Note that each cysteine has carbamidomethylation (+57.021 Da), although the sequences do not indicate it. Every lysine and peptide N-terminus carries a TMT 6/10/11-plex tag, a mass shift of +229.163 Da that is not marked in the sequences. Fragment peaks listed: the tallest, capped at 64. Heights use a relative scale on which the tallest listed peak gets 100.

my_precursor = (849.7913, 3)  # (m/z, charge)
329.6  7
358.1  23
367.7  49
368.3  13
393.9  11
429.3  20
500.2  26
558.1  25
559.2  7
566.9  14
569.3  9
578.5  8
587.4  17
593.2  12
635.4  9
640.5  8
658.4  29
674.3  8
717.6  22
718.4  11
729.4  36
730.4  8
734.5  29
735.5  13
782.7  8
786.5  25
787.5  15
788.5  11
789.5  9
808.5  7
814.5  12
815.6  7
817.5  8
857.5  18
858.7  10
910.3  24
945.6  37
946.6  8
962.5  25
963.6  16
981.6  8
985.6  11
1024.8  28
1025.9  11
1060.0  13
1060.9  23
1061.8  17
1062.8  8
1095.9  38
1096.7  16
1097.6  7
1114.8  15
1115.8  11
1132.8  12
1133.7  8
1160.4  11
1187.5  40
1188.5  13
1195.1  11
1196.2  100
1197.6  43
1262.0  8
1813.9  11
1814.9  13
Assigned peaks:
ion	m/z
y4	734.5
y4²⁺	367.7
y6	962.5
y8	1132.8
y8²⁺	566.9
y11²⁺	717.6
y15²⁺	910.3
y16²⁺	945.6
y18²⁺	1024.8
y19²⁺	1060.0
y20²⁺	1095.9
b1	358.1
b2	429.3
b3	500.2
b4	587.4
b5	658.4
b6	729.4
b7	786.5
b7²⁺	393.9
b8	857.5
b9	985.6
b11²⁺	593.2
b17	1813.9
b20²⁺	1187.5
b4-H2O	569.3
y8-H2O or b10	1114.8
b6 isotope	730.4
y4 isotope	735.5
b7 isotope	787.5
b8 isotope	858.7
y6 isotope	963.6
y8 isotope	1133.7
b17 isotope	1814.9
Proposed peptides: {"QAASAAGAQEATEAVLDAMKR": "99%"}
Modified residues: only the fixed ones; Monoisotopic mass: 2546.3528 Da; Explained intensity: 60%; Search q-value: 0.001; Measured neutral mass: 2546.352 Da; Order taken from the database: T12-E13, A14-V15, L16-D17, A18-K20

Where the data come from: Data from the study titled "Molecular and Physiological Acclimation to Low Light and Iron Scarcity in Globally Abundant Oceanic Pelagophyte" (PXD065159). The analysed material came from Pelagomonas calceolata. Recorded for this sample: strain: CCMP1756; material: cells; medium: Aquil synthetic seawater; mixed conditions: iron replete, deplete and resupply at high and low light, day and night, plus pooled reference; fraction: 10. Digestion: trypsin. Acquired on LTQ Orbitrap Velos with CID. Fragments were measured at unit resolution, so match them within 0.5 m/z.